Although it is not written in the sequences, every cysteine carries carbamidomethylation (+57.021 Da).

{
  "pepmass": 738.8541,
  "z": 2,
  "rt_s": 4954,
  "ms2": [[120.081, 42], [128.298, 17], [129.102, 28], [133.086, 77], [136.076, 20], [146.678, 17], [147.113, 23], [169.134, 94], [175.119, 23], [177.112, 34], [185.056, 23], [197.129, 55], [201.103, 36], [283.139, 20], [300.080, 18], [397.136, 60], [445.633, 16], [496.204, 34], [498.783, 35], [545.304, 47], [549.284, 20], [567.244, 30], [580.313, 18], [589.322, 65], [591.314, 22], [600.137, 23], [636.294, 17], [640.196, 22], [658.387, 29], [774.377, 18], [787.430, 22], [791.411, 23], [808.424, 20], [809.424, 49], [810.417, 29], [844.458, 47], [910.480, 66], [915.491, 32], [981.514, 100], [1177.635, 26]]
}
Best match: SN[-17.0265]DPVATAFAEMLK
Estimated confidence: likely
Marked peaks: F immonium (120.081) | y1-H2O (129.102) | y1 (147.113) | int(PV-CO) (169.134) | b2 (185.056) | int(PV) (197.129) | b3 (300.080) | b4 (397.136) | b5 (496.204) | b6 (567.244) | y11-H2O(2+) (580.313) | y11(2+) (589.322) | y5 (591.314) | y7-H2O (791.411) | y7 (809.424) | y8 (910.480) | y9 (981.514) | y11 (1177.635)

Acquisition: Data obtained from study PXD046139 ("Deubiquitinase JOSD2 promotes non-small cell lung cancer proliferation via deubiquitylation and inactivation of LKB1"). The analysed material came from Homo sapiens. Experimental condition: material: cell lysate affinity pull-down. The sample was digested using trypsin. MS2 spectra: HCD, acquired on Q Exactive Plus.